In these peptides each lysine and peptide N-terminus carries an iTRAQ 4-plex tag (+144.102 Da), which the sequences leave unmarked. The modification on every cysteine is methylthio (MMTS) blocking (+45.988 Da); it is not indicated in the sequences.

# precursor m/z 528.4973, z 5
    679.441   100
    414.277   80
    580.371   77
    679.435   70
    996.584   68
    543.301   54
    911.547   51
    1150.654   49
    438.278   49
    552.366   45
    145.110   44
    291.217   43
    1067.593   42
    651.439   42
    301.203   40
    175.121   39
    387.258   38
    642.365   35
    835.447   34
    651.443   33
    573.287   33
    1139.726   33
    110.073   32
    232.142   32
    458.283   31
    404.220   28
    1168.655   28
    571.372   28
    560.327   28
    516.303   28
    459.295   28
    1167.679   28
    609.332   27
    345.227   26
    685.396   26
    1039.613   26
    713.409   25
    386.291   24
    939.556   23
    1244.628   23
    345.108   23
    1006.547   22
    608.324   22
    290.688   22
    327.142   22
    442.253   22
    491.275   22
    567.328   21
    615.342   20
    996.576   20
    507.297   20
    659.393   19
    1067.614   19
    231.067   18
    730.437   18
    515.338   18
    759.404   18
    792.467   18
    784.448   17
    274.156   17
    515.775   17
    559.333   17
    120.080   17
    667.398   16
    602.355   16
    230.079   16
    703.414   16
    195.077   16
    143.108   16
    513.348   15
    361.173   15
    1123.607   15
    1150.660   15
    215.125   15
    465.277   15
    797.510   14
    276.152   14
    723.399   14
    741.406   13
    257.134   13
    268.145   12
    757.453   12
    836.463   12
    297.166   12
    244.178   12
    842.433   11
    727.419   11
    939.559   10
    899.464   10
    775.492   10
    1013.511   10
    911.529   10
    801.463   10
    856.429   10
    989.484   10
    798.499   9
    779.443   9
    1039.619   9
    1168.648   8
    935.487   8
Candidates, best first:
* YKVPYGATILVDDNAAVTAGRR | secure
Modified residues: only the fixed ones; Monoisotopic mass: 2637.4482 Da; Precursor error: +0.7 ppm; Intensity explained: 33%; From protein: DNA-directed RNA polymerase subunit beta' (rpoC, B7J461); Protein's organism: Acidithiobacillus ferrooxidans; Neutral mass: 2637.450 Da; Residues whose order the peaks leave open: Y1-K2, P4-Y5, D13-N14, T18-R21
Annotated peaks: 145.110 [intact tag] | 175.121 [y1] | 290.688 [b2^2+] | 442.253 [y4-17] | 515.775 [y10^2+] | 543.301 [y5-17] | 552.366 [a2] | 560.327 [y5] | 573.287 [y11^2+] | 580.371 [b2] | 642.365 [y6-17] | 651.443 [a3] | 659.393 [y6] | 679.441 [b3] | 713.409 [y7-17] | 730.437 [y7] | 784.448 [y8-17] | 801.463 [y8] | 939.556 [b5] | 996.576 [b6] | 1013.511 [y10-17] | 1039.619 [a7] | 1067.614 [b7] | 1150.654 [b8-18] | 1168.655 [b8] | 1244.628 [y12]

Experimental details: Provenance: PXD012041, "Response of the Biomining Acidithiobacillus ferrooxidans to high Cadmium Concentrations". Sample organism: Acidithiobacillus ferrooxidans ATCC 53993. Recorded for this sample: strain: ATCC 53993; material: cells; itraq mix: control (114), adapted to 100 mM CdSO4 (115), 60 min shock in 75 mM CdSO4 (116). Digestion protease: trypsin. Data acquired on TripleTOF 5600.